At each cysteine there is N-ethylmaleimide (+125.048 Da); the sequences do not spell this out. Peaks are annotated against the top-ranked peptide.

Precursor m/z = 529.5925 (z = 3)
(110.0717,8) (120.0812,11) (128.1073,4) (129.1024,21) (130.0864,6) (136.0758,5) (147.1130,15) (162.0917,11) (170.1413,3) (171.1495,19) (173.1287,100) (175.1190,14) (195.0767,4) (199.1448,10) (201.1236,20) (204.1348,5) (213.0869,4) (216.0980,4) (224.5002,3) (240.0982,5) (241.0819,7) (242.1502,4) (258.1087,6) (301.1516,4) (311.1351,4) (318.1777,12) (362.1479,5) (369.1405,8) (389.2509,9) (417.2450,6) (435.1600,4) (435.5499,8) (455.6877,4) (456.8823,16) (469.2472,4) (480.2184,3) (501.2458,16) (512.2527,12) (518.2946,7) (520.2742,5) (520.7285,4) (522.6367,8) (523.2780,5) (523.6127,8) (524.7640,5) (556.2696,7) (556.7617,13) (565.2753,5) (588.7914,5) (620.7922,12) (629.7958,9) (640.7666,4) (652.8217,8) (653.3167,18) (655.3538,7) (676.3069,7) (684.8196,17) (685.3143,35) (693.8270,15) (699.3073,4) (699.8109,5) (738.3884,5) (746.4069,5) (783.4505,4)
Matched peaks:
173.1287 a2
685.3143 y11-NH3 2+
201.1236 b2
684.8196 y11-H2O 2+
501.2458 y8 2+
693.8270 y11 2+
175.1190 y1
556.7617 y9-NH3 2+
620.7922 y10-H2O 2+
629.7958 y10 2+
389.2509 y3
110.0717 imm. H
655.3538 y5
518.2946 y4
556.2696 y9-H2O 2+
258.1087 int. QE
738.3884 y6-CH4SO
565.2753 y9 2+
240.0982 int. QE-H2O
469.2472 y8-CH4SO 2+
242.1502 int. IQ
Proposed peptide: SIQEQAQM(ox)HETLR
Certainty: confident
Close rivals: none
Mods: oxidation on M8 | Calculated mass: 1585.7519 Da | Bonds covered: 8 of 12 | Protein: Protein kintoun (Nop17l, Q0E9G3) | Residues: 359-371 | Protein's organism: Drosophila melanogaster | Residues the ladder does not order: S1-I2, A6-M8, T11-L12

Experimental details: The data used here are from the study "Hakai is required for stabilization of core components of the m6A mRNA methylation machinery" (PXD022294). Species sampled: Drosophila melanogaster. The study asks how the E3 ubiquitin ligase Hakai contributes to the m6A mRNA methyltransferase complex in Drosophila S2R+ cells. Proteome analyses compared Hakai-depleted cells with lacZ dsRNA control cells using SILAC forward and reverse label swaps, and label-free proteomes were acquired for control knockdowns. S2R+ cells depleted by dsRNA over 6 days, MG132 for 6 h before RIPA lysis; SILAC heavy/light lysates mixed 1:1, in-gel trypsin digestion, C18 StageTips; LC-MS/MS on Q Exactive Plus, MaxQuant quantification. Sample conditions: strain: S2R+; material: cells; genotype: control knockdown (lacZ dsRNA). enzyme=trypsin. MS instrument: Q Exactive Plus | fragmentation: HCD.